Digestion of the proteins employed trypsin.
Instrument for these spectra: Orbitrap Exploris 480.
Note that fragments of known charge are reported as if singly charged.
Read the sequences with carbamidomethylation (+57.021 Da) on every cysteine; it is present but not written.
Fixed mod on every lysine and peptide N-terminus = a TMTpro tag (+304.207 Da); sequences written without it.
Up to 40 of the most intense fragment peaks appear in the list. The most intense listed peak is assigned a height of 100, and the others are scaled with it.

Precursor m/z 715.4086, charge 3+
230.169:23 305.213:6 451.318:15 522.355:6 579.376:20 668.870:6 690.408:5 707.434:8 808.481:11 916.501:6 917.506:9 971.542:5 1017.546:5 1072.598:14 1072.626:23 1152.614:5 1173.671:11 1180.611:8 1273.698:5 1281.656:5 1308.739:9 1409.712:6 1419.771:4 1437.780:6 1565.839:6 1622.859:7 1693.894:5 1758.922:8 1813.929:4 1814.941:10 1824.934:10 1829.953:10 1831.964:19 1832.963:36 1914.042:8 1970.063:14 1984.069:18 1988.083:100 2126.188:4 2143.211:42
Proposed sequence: GKYDTYTQGAK (confident)
Elemental formula: C78[13C]21H157N17[15N]6O28 | Precursor error: -2.6 ppm | Explained intensity: 30% | Bonds covered: 7 of 10 | Precursor neutral mass: 2143.204 Da
Fragment matches: 305.213 (tag ion), 451.318 (y1), 522.355 (y2), 579.376 (y3), 668.870 (b6^2), 690.408 (y4-NH3), 707.434 (y4), 808.481 (y5), 971.542 (y6), 1072.598 (y7), 1072.626 (b4), 1173.671 (b5), 1419.771 (b7-H2O), 1437.780 (b7), 1565.839 (b8), 1622.859 (b9), 1693.894 (b10)